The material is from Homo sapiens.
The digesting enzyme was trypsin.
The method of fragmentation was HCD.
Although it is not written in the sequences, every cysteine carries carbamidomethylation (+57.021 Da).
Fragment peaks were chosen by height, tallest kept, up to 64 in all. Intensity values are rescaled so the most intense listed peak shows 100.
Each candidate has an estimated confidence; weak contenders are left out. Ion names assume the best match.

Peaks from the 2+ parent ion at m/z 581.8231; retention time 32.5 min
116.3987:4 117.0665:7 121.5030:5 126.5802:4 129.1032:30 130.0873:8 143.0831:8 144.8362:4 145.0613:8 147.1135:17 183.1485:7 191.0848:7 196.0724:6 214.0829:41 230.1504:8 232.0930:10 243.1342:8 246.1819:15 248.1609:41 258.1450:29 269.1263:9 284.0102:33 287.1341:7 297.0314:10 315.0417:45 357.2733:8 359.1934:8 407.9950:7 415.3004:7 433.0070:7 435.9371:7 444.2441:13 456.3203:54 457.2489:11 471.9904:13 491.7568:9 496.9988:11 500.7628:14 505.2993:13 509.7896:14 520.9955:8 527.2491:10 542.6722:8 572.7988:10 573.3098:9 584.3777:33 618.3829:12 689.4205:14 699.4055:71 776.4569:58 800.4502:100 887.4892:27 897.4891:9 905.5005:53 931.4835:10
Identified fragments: {"y1 +K": 147.1135, "y2 +T": 248.1609, "y4 +KE": 505.2993, "y5 +L": 618.3829, "y6 +A": 689.4205, "y7 +S": 776.4569, "y8 +E": 905.5005, "y9++ +I": 509.7896, "b2 +SG": 145.0613, "b3 +I": 258.1450, "y1-H2O": 129.1032, "y1-NH3": 130.0873, "y3-H2O": 359.1934, "y8-H2O": 887.4892, "y8-H2O++": 444.2441, "b6-H2O": 527.2491, "a2": 117.0665, "a3": 230.1504, "prec-NH3++": 573.3098}
Rank 1: SGIESALKETK
ID confidence: 0.99
Other candidates: none in contention
Elemental formula: C49H87N13O19; Precursor mass error: +6.5 ppm; Organism: Homo sapiens; Measured neutral mass: 1161.632 Da; Order not fixed by the main ion series: S1-G2, K8-E9